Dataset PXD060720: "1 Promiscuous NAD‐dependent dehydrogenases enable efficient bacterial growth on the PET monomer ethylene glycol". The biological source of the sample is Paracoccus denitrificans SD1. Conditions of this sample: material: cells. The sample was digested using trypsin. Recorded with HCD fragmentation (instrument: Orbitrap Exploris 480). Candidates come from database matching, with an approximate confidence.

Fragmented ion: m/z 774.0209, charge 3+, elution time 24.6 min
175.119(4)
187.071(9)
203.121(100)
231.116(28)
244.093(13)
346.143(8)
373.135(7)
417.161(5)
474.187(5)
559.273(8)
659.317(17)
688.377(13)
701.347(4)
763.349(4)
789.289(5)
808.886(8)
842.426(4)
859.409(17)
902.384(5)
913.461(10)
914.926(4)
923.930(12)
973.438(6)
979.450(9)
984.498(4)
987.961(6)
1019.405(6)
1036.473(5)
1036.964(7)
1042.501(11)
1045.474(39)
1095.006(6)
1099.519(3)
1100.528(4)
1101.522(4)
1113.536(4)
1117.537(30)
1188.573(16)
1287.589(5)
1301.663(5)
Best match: MVDQETGEEIAPEKKEETAEG [99%]
Modified residues: none | Theoretical neutral mass: 2319.0424 Da | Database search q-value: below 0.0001 | Neutral mass: 2319.041 Da | Stretches of unproven order: G7-E9, P12-K14, K15-G21
Fragment matches: {"y2-H2O": 187.071, "a2": 203.121, "b2": 231.116, "int DQ": 244.093, "b3": 346.143, "int DQE": 373.135, "int ETGE": 417.161, "y10++": 559.273, "y7": 763.349, "y15++": 808.886, "y16++": 859.409, "y17-H2O++": 914.926, "y17++": 923.930, "y18-NH3++": 979.450, "y18++": 987.961, "b9": 1019.405, "y19-H2O++": 1036.473, "y19-NH3++": 1036.964, "y19++": 1045.474, "y20++": 1095.006, "y10-H2O": 1099.519, "y10-H2O iso1": 1100.528, "y10-H2O iso2": 1101.522, "y10": 1117.537, "y11": 1188.573, "y12": 1301.663}